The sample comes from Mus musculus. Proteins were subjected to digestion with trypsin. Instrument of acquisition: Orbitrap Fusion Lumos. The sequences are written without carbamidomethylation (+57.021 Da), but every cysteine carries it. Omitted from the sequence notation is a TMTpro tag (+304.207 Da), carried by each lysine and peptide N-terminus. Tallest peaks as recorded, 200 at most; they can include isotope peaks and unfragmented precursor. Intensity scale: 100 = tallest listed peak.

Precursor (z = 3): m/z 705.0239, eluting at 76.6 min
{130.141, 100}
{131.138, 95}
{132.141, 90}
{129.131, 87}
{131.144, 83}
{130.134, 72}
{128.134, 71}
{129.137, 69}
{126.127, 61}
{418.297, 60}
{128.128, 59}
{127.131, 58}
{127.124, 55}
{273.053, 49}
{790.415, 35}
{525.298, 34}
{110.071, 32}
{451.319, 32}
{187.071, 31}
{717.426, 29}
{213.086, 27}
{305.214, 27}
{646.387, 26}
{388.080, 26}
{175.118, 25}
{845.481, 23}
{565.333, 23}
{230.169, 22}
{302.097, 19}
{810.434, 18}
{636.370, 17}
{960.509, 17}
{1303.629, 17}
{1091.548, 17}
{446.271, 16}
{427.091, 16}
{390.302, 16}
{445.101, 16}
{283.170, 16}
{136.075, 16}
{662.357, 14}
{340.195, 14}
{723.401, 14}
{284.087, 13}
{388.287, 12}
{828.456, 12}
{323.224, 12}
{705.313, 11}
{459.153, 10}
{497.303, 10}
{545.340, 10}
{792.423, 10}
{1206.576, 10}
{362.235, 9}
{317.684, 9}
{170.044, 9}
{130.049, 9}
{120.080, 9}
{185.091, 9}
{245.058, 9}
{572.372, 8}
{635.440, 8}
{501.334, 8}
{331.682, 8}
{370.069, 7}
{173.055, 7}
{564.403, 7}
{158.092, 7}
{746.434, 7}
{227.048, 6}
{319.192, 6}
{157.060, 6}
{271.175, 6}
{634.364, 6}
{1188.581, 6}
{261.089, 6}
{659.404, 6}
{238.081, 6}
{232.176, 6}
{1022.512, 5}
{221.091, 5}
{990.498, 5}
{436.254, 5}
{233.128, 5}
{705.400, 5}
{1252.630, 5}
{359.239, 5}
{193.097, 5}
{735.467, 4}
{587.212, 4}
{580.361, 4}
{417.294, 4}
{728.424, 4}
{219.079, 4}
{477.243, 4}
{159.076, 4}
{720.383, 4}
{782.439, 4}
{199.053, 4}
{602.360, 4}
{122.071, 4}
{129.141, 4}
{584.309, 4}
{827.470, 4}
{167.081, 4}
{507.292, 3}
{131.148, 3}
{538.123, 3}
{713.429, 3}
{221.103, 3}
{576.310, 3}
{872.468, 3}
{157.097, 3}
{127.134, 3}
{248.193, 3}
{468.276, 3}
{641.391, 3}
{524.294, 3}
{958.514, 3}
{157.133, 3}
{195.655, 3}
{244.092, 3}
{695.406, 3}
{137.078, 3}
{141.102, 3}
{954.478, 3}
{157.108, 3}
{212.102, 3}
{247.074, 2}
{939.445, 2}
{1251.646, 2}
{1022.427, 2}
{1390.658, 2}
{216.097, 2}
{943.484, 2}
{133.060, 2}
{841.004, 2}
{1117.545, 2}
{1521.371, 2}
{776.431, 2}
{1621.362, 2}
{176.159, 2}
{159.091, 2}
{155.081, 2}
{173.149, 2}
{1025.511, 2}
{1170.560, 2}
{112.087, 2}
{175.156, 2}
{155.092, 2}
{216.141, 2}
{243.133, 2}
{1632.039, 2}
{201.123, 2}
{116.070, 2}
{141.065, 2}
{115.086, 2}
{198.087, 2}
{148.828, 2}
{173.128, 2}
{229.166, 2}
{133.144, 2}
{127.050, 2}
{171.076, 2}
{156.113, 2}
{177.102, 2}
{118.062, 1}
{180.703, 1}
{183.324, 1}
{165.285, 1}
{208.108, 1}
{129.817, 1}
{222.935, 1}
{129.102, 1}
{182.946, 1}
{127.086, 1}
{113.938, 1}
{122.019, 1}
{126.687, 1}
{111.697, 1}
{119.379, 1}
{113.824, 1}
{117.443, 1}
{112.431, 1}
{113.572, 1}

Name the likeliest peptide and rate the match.
IM(+15.99)ASSPDMDQATVSALR - 99%

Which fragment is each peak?
175.118: y1+
359.239: y3+
446.271: y4+
545.340: y5+
646.387: y6+
717.426: y7+
845.481: y8+
960.509: y9+
1091.548: y10+
1206.576: y11+
1303.629: y12+
1390.658: y13+
418.297: b1+
565.333: b2+
636.370: b3+
723.401: b4+
810.434: b5+
1022.512: b7+
157.108: y1-H2O+
158.092: y1-NH3+
271.175: y2-NH3+
827.470: y8-H2O+
828.456: y8-NH3+
943.484: y9-NH3+
501.334: b2-CH4SO+
572.372: b3-CH4SO+
659.404: b4-CH4SO+
746.434: b5-CH4SO+
792.423: b5-H2O+
958.514: b7-CH4SO+
390.302: a1+
695.406: a4+
782.439: a5+
459.153: internal PDMD
587.212: internal PDMDQ
112.087: immonium R-NH3
305.214: cleaved tag
126.127: tag reporter
127.124: tag reporter
127.131: tag reporter
127.134: tag reporter
128.128: tag reporter
128.134: tag reporter
129.131: tag reporter
129.137: tag reporter
129.141: tag reporter
130.134: tag reporter
130.141: tag reporter
131.138: tag reporter
131.144: tag reporter
131.148: tag reporter
132.141: tag reporter
133.144: tag reporter

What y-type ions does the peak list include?
y1, y3, y4, y5, y6, y7, y8, y9, y10, y11, y12 and y13.

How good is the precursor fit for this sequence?
That is an error of -0.8 ppm, since the calculated m/z is 705.0245.

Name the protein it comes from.
Pyrroline-5-carboxylate reductase 1, mitochondrial (Pycr1, Q922W5), residues 30 to 46.